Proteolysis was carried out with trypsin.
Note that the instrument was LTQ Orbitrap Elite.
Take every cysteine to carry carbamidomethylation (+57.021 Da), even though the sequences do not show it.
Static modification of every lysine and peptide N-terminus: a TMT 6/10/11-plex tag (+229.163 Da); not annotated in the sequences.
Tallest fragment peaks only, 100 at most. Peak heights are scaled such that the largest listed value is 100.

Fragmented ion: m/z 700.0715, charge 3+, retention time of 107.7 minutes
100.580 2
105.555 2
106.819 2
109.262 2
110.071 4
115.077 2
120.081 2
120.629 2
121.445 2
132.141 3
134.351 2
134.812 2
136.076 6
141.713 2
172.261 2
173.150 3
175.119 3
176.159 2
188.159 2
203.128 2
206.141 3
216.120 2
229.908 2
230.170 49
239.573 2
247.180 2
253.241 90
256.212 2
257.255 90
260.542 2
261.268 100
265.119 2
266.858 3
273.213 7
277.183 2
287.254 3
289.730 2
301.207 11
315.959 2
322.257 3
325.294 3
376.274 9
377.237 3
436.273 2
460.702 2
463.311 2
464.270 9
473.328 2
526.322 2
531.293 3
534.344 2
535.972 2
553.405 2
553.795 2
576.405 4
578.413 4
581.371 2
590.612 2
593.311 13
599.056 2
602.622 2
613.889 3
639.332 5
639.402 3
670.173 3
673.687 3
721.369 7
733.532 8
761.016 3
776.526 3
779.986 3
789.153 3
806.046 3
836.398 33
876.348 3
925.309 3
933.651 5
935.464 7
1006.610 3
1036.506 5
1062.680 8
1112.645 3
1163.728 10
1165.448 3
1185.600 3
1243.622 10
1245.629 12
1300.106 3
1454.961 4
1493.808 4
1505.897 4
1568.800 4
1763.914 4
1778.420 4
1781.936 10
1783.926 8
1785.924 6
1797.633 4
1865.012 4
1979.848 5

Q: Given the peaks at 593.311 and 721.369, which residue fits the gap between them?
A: Between the peaks lies a gap of 128.058, matching glutamine (Q), for which the residue mass is 128.059.

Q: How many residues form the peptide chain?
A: Number of residues: 12.

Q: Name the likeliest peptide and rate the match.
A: AYEQDVTESLKK, 99%

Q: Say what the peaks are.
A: intact tag = 230.170; b5 = 836.398; b3 = 593.311; b1 = 301.207; y6 = 1163.728; y1 = 376.274; b2 = 464.270; y5 = 1062.680; y2 = 733.532; a1 = 273.213; b4 = 721.369; b6 = 935.464; Y immonium = 136.076; y4 = 933.651; b7 = 1036.506; y9 = 1505.897; a2 = 436.273

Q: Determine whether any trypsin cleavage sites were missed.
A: Yes: after K11 (1 in all).

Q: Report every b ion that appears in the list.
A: b1, b2, b3, b4, b5, b6 and b7.

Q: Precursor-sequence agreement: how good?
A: The error is 0.0 ppm, given a calculated m/z of 700.0715.